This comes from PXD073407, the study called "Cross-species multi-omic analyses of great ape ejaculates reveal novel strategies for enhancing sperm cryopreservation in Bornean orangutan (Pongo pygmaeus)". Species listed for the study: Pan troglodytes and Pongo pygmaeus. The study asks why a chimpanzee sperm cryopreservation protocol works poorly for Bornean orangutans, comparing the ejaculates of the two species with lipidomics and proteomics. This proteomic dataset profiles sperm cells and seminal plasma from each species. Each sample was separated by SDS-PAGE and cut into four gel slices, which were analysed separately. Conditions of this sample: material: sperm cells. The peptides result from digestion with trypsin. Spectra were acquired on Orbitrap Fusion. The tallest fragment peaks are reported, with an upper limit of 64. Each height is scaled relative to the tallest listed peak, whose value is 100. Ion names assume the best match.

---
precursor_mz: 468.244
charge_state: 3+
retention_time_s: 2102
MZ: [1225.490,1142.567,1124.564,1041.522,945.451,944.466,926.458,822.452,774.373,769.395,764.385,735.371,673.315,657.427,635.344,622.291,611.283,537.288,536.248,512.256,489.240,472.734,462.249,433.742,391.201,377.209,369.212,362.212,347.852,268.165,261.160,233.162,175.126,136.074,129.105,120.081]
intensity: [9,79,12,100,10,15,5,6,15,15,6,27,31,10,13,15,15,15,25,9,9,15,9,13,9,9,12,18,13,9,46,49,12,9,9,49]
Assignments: y4 at 536.248 | y5 at 673.315 | y8 at 944.466 | y8++ at 472.734 | y9 at 1041.522 | y10 at 1142.567 | b2 at 261.160 | b3 at 362.212 | y8-H2O at 926.458 | y9-H2O++ at 512.256 | y10-H2O at 1124.564 | a2 at 233.162 | parent-H2O+++ at 462.249 | int PGL at 268.165 | int LTPG at 369.212 | imm F at 120.081
Match: FLTPGLTHTMER [fairly high, 90%]
Elemental formula: C62H99N17O18S
Theoretical neutral mass: 1401.7075 Da
Share of listed intensity explained: 67%
Bond coverage: 5 of 11
Species: Pan troglodytes
Measured neutral mass: 1401.710 Da